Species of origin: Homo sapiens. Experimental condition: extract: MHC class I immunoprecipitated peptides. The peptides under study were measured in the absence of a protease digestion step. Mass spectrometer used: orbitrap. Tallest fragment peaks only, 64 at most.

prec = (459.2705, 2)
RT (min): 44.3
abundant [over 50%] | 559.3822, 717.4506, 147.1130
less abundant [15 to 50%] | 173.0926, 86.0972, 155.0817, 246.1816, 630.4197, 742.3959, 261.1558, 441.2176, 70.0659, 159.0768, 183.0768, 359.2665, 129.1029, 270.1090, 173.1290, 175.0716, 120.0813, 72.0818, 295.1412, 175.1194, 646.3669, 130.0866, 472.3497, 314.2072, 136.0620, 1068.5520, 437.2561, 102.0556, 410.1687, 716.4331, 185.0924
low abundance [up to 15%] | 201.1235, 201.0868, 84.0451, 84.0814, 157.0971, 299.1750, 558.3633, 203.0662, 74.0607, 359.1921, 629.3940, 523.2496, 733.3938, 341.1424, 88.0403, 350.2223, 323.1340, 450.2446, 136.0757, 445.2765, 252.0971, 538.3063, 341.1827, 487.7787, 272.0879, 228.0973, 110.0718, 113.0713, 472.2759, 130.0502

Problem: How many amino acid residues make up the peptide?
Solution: The peptide is 9 residues long.

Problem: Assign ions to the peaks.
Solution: imm V = 72.0818; imm E-H2O = 84.0451; imm K-NH3 = 84.0814; imm L/I = 86.0972; a1 = 102.0556; y1-H2O = 129.1029; y1-NH3 = 130.0866; y1 = 147.1130; AS internal = 159.0768; a2 = 173.0926; SI-CO internal = 173.1290; b2-H2O = 183.0768; b2 = 201.0868; SI internal = 201.1235; y2 = 246.1816; b3-H2O = 270.1090; SII internal = 314.2072; b4-H2O = 341.1424; y7-H2O++ = 350.2223; SASI internal = 359.1921; y3 = 359.2665; y4 = 472.3497; y5 = 559.3822; y6 = 630.4197; y7 = 717.4506

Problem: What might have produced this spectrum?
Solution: EASASIIVK
P(correct): 0.99